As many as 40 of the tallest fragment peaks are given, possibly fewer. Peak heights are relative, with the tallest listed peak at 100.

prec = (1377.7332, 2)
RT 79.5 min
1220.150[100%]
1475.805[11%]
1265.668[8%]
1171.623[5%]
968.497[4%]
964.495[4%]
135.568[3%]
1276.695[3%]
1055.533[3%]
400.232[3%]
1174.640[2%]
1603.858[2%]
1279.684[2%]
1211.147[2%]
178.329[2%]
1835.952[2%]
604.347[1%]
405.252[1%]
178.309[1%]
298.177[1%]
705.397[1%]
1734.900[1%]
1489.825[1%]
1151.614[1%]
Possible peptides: {"TTIPPPIQATMQPLPLSPQGTGQPQR": "90%"}
Modifications: none | Formula: C121H200N34O37S | Theoretical neutral mass: 2753.4534 Da | Intensity explained: 92% | Cleavages seen: 11 of 25 | Source protein: BY PROTMAP: gi|472583799|gb|EMS21423.1| epidermal growth factor receptor substrate 15 [Rhodosporidium toruloides NP11] gi|647402217|emb|CDR48498.1| RHTO0S18e01376g1_1 [Rhodosporidium toruloides] (FGENESH: predicted gene_4.77, A0A0K3CD12) | Location: 446-471 | Taxon: Rhodotorula toruloides | Residues whose order the peaks leave open: P5-A9, P13-L14, P15-L16, P18-Q23, P24-R26
Marked peaks:
400.232: y3
968.497: y9
1055.533: y10
1265.668: y12
1475.805: y14
1603.858: y15
1734.900: y16
1835.952: y17
1171.623: y22 2+
1220.150: y23 2+
1276.695: y24 2+
1151.614: b11
1279.684: b12
1489.825: b14
1211.147: y23-H2O 2+
298.177: b3-H2O
405.252: internal IPPP
604.347: internal PPPIQA

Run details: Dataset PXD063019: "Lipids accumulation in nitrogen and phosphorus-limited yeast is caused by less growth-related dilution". The study covers Yarrowia lipolytica and Rhodotorula toruloides. The sample: strain: IFO0880; material: cells; method: label-free data-dependent acquisition, Orbitrap Fusion Lumos. The enzyme used for digestion was trypsin. These are HCD spectra.